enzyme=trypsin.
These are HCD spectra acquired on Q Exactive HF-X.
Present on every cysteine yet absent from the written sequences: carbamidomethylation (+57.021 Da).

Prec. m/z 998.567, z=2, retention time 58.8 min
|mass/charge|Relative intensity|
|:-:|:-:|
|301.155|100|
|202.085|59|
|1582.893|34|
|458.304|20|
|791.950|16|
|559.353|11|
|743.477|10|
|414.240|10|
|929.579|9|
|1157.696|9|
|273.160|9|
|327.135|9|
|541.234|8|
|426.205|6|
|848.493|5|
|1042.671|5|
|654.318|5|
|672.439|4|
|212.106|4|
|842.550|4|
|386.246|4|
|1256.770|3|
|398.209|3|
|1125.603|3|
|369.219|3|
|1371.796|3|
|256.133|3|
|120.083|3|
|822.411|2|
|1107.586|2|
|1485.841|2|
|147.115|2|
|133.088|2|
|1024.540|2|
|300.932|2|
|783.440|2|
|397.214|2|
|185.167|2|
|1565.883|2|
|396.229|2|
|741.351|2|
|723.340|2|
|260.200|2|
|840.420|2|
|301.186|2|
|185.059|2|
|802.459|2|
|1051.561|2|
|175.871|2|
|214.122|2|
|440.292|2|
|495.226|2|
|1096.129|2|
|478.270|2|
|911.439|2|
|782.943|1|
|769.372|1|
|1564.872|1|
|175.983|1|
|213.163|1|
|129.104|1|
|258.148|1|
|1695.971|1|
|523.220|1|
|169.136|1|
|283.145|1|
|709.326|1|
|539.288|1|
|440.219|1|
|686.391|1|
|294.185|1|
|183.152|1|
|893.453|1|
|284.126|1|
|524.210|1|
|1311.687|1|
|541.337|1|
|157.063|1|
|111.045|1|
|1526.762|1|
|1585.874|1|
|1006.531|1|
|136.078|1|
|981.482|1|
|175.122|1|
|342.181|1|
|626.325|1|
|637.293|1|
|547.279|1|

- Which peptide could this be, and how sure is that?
  SNVLPNDVDLSVALTPTLK
Certainty: very strong, 99%

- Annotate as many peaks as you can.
  129.10,y1-H2O
147.12,y1
185.06,b2-NH3
185.17,int VL-CO
202.09,b2
212.11,int PN
213.16,int VL
214.12,int NV
258.15,int SVA
260.20,y2
273.16,a3
283.15,b3-H2O
284.13,b3-NH3
301.16,b3
327.14,int PND
386.25,a4
396.23,b4-H2O
397.21,b4-NH3
414.24,b4
426.21,int PNDV
440.22,int LPND
440.29,y4-H2O
458.30,y4
541.23,int PNDVD
541.34,y5-H2O
559.35,y5
654.32,int PNDVDL
672.44,y6
723.34,b7-NH3
743.48,y7
782.94,y15-H2O++
783.44,y15-NH3++
791.95,y15++
822.41,b8-NH3
842.55,y8
848.49,y16++
929.58,y9
1042.67,y10
1157.70,y11
1256.77,y12
1371.80,y13
1485.84,y14
1564.87,y15-H2O
1565.88,y15-H2O isotope
1582.89,y15
1695.97,y16

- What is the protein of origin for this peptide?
  Inosine-5'-monophosphate dehydrogenase (guaB, A0A1D2KFH5, Brochothrix thermosphacta), residues 23 to 41.